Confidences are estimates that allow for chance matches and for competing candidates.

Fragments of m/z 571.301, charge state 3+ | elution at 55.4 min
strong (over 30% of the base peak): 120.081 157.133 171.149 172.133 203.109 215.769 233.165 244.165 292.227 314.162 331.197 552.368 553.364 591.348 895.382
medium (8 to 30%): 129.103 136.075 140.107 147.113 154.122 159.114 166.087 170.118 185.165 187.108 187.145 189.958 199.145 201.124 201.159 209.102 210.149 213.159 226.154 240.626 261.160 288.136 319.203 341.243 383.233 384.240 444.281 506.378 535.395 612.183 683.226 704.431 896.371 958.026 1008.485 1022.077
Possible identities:
1. IVAHEDDDLLFLSPK [very strong]
Elemental formula: C78H122N18O25; Monoisotopic mass: 1710.8829 Da; Explained intensity: 34%; Protein match: N-acetylglucosaminylphosphatidylinositol deacetylase (AFUA_8G00630, Q4WB08); Residues: 23-37; Measured neutral mass: 1710.881 Da; Order not fixed by the main ion series: I1-V2, A3-D8
Peak labels:
m/z 147.11: y1
m/z 244.17: y2
m/z 331.20: y3
m/z 444.28: y4
m/z 591.35: y5
m/z 704.43: y6
m/z 213.16: b2
m/z 895.38: b8
m/z 129.10: y1-H2O
m/z 226.15: y2-H2O
m/z 185.17: a2
m/z 120.08: F immonium

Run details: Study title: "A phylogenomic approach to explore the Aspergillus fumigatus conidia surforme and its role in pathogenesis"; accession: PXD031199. Recorded for this sample: material: conidial surface peptides (trypsin shaving); medium: potato dextrose agar. Proteins were cut into peptides with trypsin. Data were collected on Q Exactive HF.